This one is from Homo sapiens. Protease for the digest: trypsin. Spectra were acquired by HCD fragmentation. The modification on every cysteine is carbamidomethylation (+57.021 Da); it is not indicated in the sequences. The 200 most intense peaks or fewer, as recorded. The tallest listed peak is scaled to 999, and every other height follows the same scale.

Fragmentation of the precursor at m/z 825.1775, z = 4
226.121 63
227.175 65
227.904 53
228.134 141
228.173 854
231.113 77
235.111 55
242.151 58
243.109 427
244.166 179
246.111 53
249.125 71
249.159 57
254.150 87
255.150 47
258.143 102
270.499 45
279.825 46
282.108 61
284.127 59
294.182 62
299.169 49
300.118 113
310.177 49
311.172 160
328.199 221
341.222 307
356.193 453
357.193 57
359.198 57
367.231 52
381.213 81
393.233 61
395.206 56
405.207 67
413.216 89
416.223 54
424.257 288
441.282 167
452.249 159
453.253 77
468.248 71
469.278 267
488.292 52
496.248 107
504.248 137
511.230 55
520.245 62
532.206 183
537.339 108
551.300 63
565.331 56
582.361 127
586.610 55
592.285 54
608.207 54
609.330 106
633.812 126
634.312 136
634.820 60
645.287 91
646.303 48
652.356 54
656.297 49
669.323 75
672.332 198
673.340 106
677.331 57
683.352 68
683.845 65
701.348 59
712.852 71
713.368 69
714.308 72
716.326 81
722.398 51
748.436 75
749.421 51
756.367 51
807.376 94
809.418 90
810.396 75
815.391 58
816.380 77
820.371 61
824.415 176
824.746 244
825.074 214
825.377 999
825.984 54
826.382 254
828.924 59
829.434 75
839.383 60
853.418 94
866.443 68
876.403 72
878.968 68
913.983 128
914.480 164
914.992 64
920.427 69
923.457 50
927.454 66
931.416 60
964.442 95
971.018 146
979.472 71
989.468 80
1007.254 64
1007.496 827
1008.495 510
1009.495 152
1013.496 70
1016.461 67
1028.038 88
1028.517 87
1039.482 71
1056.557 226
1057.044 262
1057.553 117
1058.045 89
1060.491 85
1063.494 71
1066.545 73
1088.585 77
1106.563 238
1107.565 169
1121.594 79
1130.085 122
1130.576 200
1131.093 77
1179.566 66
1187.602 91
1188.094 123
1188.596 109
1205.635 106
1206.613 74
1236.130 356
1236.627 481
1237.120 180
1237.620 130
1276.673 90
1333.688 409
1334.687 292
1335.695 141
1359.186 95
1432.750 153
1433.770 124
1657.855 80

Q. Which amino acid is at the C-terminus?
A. Lysine, K.

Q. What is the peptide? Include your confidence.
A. {"GANLLLSASPDFGDIAVSHVGAVVPTHGFSSFK": "99%"}

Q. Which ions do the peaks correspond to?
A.
1007.496,y9
1008.495,y9 iso1
1236.627,y24++ iso1
356.193,b4
243.109,b3
1333.688,y13
1236.130,y24++
1334.687,y13 iso1
469.278,b5
1106.563,y10
1056.557,y21++
328.199,a4
672.332,y6
532.206,int(PDFGD)
1237.120,y24++ iso2
1107.565,y10 iso1
441.282,a5
914.480,y18++ iso1
452.249,b5-NH3
1432.750,y14
1009.495,y9 iso2
1335.695,y13 iso2
228.134,int(VGA)
504.248,y9++
1237.620,y24++ iso3
913.983,y18++
582.361,b6
1188.094,y23++ iso1
1130.085,y22++
300.118,int(SPD)
1188.596,y23++ iso2
673.340,y6 iso1
1205.635,y11
258.143,int(AVS)
853.418,y25+++
1187.602,y23++
645.287,int(PDFGDI)
1276.673,y12
1028.038,y20++
381.213,y3
453.253,b5-NH3 iso1
468.248,y4
405.207,y7++
294.182,y2
282.108,int(SPD-H2O)
828.924,y16++
395.206,int(AVSH)
565.331,b6-NH3
246.111,int(SAS)

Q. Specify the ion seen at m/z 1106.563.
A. m/z 1106.563: y10, the last 10 residues (VPTHGFSSFK), charge 1+.

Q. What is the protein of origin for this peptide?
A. Soluble calcium-activated nucleotidase 1 (CANT1, Q8WVQ1), residues 316 to 348.

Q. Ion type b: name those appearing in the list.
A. b3, b4, b5 and b6.

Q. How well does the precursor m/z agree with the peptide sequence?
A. Compared with the calculated m/z (825.1780), the error amounts to -0.6 ppm.